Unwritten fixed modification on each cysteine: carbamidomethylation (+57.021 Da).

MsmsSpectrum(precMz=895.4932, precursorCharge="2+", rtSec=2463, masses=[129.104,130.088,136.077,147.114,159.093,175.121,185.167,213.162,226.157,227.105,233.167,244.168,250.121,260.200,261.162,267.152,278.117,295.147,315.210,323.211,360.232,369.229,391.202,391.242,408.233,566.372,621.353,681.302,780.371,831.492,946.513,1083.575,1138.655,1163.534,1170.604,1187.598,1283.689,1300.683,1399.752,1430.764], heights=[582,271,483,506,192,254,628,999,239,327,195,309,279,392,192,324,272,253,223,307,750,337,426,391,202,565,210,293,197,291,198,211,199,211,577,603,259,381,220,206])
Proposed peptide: VLFFISHNDNIVMLK (prob. 90%)
Modifications: none
Elemental formula: C84H132N20O21S
Precursor error: +6.8 ppm
Bond coverage: 11 of 14
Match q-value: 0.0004
Organism: Plasmodium falciparum
Observed mass: 1788.972 Da
Ion assignments:
ion	m/z
b2	213.162
b3	360.232
a2	185.167
b10	1187.598
y1-H2O	129.104
y10	1170.604
y1	147.114
y2	260.200
y3	391.242
b11	1300.683
int. FF-CO	267.152
y1-NH3	130.088
y11	1283.689
int. FF	295.147
b12	1399.752
y9	1083.575
y12	1430.764
int. LFF	408.233
y8	946.513
int. LF-CO	233.167
int. LF	261.162

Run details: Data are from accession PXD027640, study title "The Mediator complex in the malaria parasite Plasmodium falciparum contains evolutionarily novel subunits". Sample species: Plasmodium falciparum 3D7. Recorded for this sample: strain: 3D7; genotype: PfMed31 HA-tagged; treatment: bait: PfMed31-HA. Proteolysis: trypsin. Spectra from Q Exactive.